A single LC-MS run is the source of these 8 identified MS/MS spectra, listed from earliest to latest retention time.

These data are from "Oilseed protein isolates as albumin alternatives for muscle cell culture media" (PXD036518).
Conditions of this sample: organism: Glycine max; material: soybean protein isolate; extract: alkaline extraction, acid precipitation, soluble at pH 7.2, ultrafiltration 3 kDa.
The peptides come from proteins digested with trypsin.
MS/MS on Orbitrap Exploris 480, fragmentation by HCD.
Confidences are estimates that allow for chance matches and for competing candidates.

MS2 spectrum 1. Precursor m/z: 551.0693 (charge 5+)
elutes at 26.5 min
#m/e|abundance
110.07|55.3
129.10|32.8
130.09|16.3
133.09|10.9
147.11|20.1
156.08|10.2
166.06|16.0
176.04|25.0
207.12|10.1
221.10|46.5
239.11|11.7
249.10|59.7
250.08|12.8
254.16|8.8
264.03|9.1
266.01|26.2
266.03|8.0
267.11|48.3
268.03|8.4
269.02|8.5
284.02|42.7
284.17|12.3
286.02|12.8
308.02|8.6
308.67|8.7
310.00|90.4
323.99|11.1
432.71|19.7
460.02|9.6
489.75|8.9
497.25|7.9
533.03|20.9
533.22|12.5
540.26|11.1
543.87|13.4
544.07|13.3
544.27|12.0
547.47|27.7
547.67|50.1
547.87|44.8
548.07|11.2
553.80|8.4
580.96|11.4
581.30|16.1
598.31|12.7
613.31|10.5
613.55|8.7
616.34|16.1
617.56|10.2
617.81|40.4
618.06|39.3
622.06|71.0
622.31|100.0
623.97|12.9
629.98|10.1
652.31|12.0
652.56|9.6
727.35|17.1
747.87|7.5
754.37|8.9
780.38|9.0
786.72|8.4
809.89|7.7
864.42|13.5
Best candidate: EHPRPHQPHQKEEEKHEWQHK
Confidence: 90%
PTMs: none
Identified fragments: {"110.07": "Imm-H", "129.10": "y1-18", "130.09": "y1-17", "147.11": "y1", "239.11": "a2", "249.10": "b2-18", "267.11": "b2", "284.17": "y2", "432.71": "y6(2+)", "544.27": "b13(3+)", "547.47": "precursor-18(5+)", "547.67": "precursor-17(5+)", "547.87": "precursor-17(5+)+i", "548.07": "precursor-17(5+)+2i", "598.31": "y4", "616.34": "PRPHQ internal", "623.97": "y14(3+)", "629.98": "b15(3+)", "727.35": "y5", "754.37": "b6", "809.89": "y12-17(2+)", "864.42": "y6"}

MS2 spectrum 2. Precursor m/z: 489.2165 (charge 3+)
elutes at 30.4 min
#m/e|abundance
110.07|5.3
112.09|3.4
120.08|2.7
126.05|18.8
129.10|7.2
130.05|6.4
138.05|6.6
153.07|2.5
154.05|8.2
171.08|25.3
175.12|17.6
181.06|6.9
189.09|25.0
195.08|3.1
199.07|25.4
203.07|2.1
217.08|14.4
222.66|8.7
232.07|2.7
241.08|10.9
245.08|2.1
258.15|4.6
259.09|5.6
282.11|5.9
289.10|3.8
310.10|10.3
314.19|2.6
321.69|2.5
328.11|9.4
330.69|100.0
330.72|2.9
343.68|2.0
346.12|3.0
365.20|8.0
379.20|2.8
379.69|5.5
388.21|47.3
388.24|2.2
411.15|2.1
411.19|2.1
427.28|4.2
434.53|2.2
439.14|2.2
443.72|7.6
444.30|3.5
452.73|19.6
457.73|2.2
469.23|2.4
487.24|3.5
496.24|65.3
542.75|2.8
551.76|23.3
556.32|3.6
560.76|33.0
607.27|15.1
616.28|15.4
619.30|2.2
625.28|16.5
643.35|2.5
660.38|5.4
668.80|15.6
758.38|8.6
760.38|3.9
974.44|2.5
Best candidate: ESEESEDSELRR
Confidence: 99%
PTMs: none
Identified fragments: {"112.09": "Imm-R-17", "175.12": "y1", "189.09": "a2", "199.07": "b2-18", "203.07": "DS internal", "217.08": "b2", "222.66": "y3(2+)", "241.08": "EE-18 internal", "245.08": "ED internal", "259.09": "EE internal", "314.19": "y2-17", "321.69": "y5-18(2+)", "328.11": "b3-18", "330.69": "y5(2+)", "346.12": "b3", "379.20": "y6-18(2+)", "379.69": "y6-17(2+)", "388.21": "y6(2+)", "427.28": "y3-17", "443.72": "y7-18(2+)", "444.30": "y3", "452.73": "y7(2+)", "487.24": "y8-18(2+)", "496.24": "y8(2+)", "551.76": "y9-18(2+)", "556.32": "y4-17", "560.76": "y9(2+)", "616.28": "y10-18(2+)", "625.28": "y10(2+)", "643.35": "y5-17", "660.38": "y5", "668.80": "y11(2+)", "758.38": "y6-17", "974.44": "y8-17"}

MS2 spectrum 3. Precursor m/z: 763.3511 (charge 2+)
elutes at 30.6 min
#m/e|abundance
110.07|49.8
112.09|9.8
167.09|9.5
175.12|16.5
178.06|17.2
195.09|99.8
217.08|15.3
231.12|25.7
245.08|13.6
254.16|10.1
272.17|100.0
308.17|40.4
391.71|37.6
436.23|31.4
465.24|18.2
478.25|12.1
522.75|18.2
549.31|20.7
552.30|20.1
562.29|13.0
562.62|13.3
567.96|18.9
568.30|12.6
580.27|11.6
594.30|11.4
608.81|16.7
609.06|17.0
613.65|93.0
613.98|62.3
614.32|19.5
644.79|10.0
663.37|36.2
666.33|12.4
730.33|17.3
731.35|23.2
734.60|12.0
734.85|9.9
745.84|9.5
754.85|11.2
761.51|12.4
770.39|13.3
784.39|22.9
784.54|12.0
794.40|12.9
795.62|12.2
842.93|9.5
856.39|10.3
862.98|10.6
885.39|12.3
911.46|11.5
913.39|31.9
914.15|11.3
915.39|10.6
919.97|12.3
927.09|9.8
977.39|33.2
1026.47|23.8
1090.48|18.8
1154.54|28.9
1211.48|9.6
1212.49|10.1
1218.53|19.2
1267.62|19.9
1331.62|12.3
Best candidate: GHLQISC[Carbamidomethyl]PHM[Oxidation]SSR
Confidence: 99%
PTMs: carbamidomethylation on C7 and oxidation on M10
Identified fragments: {"110.07": "Imm-H", "112.09": "Imm-R-17", "167.09": "a2", "175.12": "y1", "195.09": "b2", "308.17": "b3", "436.23": "b4", "549.31": "b5", "666.33": "y6-64", "730.33": "y6", "731.35": "precursor-64(2+)", "734.85": "y12(2+)", "754.85": "precursor-17(2+)", "913.39": "y8-64", "977.39": "y8", "1026.47": "y9-64", "1090.48": "y9", "1154.54": "y10-64", "1218.53": "y10", "1267.62": "y11-64", "1331.62": "y11"}

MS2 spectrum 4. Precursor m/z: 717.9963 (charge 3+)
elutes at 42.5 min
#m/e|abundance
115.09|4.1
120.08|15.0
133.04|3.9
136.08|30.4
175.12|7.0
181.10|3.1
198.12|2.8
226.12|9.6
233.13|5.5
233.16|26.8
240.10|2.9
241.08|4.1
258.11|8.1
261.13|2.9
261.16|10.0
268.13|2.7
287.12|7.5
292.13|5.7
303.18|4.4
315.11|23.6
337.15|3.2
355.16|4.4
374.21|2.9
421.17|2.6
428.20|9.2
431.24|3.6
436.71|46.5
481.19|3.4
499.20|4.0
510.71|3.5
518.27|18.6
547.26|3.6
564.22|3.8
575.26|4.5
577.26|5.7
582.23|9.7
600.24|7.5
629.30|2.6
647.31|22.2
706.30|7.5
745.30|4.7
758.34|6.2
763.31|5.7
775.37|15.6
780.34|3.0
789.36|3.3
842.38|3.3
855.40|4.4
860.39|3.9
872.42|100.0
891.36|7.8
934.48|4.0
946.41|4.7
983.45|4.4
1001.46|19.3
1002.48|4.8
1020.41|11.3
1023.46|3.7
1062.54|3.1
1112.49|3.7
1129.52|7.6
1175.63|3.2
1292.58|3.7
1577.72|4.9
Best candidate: IFPGC[Carbamidomethyl]PSTYQEPQESQQR
Confidence: 99%
PTMs: carbamidomethylation on C5
Source protein: Glycinin G2 (GY2, P04405)
Position in protein: 100-117
Taxon: Glycine max
Identified fragments: {"120.08": "Imm-F", "133.04": "Imm-C(cam)", "136.08": "Imm-Y", "175.12": "y1", "198.12": "PQ-28 internal", "226.12": "PQ internal", "233.16": "a2", "240.10": "QE-18 internal", "258.11": "QE internal", "261.16": "b2", "292.13": "YQ internal", "303.18": "y2", "315.11": "PGC[Carbamidomethyl] internal", "337.15": "QEP-18 internal", "355.16": "QEP internal", "421.17": "YQE internal", "428.20": "y7-17(2+)", "431.24": "y3", "436.71": "y7(2+)", "499.20": "PGC[Carbamidomethyl]PS internal", "518.27": "y4", "575.26": "b5", "577.26": "PSTYQ internal", "600.24": "PGC[Carbamidomethyl]PST internal", "629.30": "y5-18", "647.31": "y5", "706.30": "PSTYQE internal", "758.34": "y6-17", "775.37": "y6", "789.36": "y13(2+)", "842.38": "b8-18", "855.40": "y7-17", "860.39": "b8", "872.42": "y7", "946.41": "y16(2+)", "983.45": "y8-18", "1001.46": "y8", "1023.46": "b9", "1112.49": "y9-17", "1129.52": "y9", "1292.58": "y10", "1577.72": "y13"}

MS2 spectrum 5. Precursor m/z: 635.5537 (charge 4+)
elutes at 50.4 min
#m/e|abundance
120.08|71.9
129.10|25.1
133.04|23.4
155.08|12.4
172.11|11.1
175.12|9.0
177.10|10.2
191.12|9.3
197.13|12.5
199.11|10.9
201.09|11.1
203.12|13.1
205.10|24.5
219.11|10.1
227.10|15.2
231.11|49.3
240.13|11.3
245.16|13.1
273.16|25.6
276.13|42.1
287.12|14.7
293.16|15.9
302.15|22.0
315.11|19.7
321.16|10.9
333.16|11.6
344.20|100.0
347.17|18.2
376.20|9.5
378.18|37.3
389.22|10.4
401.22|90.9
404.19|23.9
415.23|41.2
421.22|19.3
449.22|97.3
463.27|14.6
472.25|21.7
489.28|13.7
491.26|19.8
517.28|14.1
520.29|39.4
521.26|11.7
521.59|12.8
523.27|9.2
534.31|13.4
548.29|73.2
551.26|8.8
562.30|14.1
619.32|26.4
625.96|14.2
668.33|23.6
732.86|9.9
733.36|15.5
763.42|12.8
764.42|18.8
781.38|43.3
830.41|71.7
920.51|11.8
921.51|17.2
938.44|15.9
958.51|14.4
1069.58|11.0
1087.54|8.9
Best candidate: GAIGFAFPGC[Carbamidomethyl]PETFEKPQQQSSR
Confidence: 90%
PTMs: carbamidomethylation on C10
Identified fragments: {"120.08": "Imm-F", "133.04": "Imm-C(cam)", "175.12": "y1", "276.13": "GFA internal", "302.15": "FPG internal", "315.11": "PGC[Carbamidomethyl] internal", "389.22": "AIGF internal", "489.28": "a6", "517.28": "b6", "521.26": "y13(3+)", "521.59": "y13(3+)+i", "625.96": "y16(3+)", "668.33": "y11(2+)", "732.86": "y12(2+)", "733.36": "y6", "781.38": "y13(2+)", "830.41": "y7", "938.44": "y16(2+)", "958.51": "y8", "1087.54": "y9"}

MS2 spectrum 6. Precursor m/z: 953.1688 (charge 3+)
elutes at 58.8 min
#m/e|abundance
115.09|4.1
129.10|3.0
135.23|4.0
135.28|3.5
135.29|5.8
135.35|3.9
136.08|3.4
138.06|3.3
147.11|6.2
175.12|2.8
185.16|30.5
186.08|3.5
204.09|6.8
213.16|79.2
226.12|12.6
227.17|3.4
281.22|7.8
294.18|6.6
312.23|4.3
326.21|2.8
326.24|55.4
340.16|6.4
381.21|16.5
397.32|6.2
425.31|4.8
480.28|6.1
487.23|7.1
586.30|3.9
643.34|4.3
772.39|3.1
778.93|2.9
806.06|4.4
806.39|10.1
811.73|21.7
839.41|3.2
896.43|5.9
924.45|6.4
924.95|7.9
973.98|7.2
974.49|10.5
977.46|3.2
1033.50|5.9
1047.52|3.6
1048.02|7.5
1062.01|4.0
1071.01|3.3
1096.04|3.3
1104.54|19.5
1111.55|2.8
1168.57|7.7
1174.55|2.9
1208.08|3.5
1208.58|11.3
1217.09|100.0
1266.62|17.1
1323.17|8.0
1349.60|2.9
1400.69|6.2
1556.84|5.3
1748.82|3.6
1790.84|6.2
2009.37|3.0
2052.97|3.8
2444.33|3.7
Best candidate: VLIVPQNFVVAARSQSDNFEYVSFK
Confidence: 99%
PTMs: none
Source protein: Glycinin G1 (GY1, P04776)
Position in protein: 411-435
Taxon: Glycine max
Identified fragments: {"129.10": "y1-18", "136.08": "Imm-Y", "147.11": "y1", "185.16": "a2", "213.16": "b2", "226.12": "PQ internal", "227.17": "LI internal", "294.18": "y2", "326.24": "b3", "340.16": "PQN internal", "381.21": "y3", "397.32": "a4", "425.31": "b4", "480.28": "y4", "487.23": "PQNF internal", "586.30": "PQNFV internal", "643.34": "y5", "772.39": "y6", "924.45": "y16(2+)", "924.95": "y16(2+)+i", "973.98": "y17(2+)", "974.49": "y17(2+)+i", "1033.50": "y8", "1047.52": "y18(2+)", "1048.02": "y18(2+)+i", "1104.54": "y19(2+)", "1168.57": "y20(2+)", "1208.08": "y21-18(2+)", "1208.58": "y21-17(2+)", "1217.09": "y21(2+)", "1266.62": "y22(2+)", "1323.17": "y23(2+)", "1748.82": "y15"}

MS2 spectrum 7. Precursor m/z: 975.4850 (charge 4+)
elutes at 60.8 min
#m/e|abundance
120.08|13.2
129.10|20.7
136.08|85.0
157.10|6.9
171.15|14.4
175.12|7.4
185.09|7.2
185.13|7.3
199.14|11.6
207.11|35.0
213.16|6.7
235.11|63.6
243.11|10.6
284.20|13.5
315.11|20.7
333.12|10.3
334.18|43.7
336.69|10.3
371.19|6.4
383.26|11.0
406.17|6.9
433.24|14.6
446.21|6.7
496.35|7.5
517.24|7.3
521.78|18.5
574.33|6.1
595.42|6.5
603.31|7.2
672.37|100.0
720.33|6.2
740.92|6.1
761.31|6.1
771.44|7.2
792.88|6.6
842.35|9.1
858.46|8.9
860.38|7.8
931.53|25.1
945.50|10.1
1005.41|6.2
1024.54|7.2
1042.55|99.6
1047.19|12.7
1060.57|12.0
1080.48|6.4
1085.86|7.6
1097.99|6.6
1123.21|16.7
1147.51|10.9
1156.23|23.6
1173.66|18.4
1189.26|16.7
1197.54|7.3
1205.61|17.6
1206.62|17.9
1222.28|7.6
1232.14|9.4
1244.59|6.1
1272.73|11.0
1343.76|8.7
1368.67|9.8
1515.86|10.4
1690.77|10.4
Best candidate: AYVVVNDSC[Carbamidomethyl]YHQLMSHWLNTHAVIEPFIIATNR
Confidence: 90%
PTMs: carbamidomethylation on C9
Identified fragments: {"120.08": "Imm-F", "136.08": "Imm-Y", "171.15": "VV-28 internal", "175.12": "y1", "185.13": "IA internal", "199.14": "VV internal", "207.11": "a2", "213.16": "VI internal", "235.11": "b2", "284.20": "AVI internal", "334.18": "b3", "433.24": "b4", "574.33": "y5", "740.92": "y13(2+)", "931.53": "y8", "1060.57": "y9", "1123.21": "y28(3+)", "1156.23": "y29(3+)", "1173.66": "y10", "1189.26": "y30(3+)", "1222.28": "y31(3+)", "1232.14": "y21(2+)", "1272.73": "y11", "1343.76": "y12"}

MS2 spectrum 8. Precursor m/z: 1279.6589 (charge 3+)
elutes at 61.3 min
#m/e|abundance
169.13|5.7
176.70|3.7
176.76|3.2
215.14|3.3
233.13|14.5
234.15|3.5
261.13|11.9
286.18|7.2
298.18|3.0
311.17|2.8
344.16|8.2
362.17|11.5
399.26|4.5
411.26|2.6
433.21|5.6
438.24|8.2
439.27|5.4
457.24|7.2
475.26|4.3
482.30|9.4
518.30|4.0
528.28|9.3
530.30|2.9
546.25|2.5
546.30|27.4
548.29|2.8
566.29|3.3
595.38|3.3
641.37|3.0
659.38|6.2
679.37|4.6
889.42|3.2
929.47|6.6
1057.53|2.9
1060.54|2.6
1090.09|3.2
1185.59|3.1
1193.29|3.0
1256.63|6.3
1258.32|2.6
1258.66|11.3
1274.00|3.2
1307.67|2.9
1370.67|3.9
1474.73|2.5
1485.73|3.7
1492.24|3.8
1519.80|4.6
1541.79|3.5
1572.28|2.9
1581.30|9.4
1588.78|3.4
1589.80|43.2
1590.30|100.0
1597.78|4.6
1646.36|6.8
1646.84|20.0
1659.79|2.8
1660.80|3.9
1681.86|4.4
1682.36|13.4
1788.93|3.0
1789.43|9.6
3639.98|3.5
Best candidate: M[Oxidation]ITLAIPVNKPGRFESFFLSSTQAQQSYLQGFSK
Confidence: 90%
PTMs: oxidation on M1
Identified fragments: {"215.14": "IT internal", "233.13": "a2", "234.15": "y2", "261.13": "b2", "286.18": "TLA internal", "298.18": "b3-64", "311.17": "PVN internal", "344.16": "b3-18", "362.17": "b3", "399.26": "ITLA internal", "411.26": "b4-64", "438.24": "y4", "439.27": "PVNK internal", "457.24": "b4-18", "475.26": "b4", "482.30": "b5-64", "518.30": "a5", "528.28": "b5-18", "546.30": "b5", "566.29": "y5", "595.38": "b6-64", "641.37": "b6-18", "659.38": "b6", "679.37": "y6", "929.47": "y8", "1057.53": "y9", "1185.59": "y10", "1256.63": "y11", "1258.32": "precursor-64(3+)", "1370.67": "y24(2+)", "1485.73": "y13", "1581.30": "y28-17(2+)", "1589.80": "y28(2+)", "1590.30": "y28(2+)+i", "1659.79": "y15", "1660.80": "y15+i", "1681.86": "y30(2+)", "1682.36": "y30(2+)+i", "1788.93": "y32(2+)", "1789.43": "y32(2+)+i"}